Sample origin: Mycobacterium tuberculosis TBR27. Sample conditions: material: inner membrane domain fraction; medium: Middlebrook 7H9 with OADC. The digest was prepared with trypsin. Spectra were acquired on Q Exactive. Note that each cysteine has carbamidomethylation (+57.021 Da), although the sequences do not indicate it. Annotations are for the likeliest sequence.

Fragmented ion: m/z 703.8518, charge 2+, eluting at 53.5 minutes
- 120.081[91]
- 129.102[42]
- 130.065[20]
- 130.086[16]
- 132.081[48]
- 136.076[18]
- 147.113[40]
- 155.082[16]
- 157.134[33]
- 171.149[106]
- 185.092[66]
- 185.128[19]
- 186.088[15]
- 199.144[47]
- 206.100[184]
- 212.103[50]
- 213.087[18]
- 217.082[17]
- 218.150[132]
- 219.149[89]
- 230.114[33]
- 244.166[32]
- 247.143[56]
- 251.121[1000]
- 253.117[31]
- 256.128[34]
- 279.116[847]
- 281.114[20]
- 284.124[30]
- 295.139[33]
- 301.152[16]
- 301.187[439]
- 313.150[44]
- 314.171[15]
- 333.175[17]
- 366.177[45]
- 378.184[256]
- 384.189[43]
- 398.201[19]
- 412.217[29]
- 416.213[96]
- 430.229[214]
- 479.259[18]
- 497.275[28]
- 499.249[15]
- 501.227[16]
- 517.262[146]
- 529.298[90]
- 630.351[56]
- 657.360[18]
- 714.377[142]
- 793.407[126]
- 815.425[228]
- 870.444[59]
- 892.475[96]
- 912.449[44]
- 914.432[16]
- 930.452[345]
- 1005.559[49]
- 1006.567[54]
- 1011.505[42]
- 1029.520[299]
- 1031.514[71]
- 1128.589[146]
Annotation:
imm(F): 120.081
y1-H2O: 129.102
y1-NH3: 130.086
y1: 147.113
GP internal: 155.082
VV-CO internal: 171.149
GQ internal: 186.088
VV internal: 199.144
DT internal: 217.082
FV-CO internal: 219.149
y2: 244.166
FV internal: 247.143
a2: 251.121
b2: 279.116
y3: 301.187
VVD internal: 314.171
b3: 378.184
y4-H2O: 398.201
y4: 416.213
y5: 529.298
y6: 657.360
y7: 714.377
y8: 815.425
y9-H2O: 912.449
y9: 930.452
y10-H2O: 1011.505
y10: 1029.520
y11: 1128.589
Candidate: MFVVDTGQLDGPK, near certain
Modifications: none | Theoretical neutral mass: 1405.6912 Da | Backbone bonds with an ion: 11 of 12 | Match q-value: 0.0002 | Neutral mass: 1405.689 Da | Order not shown by the fragments: M1-F2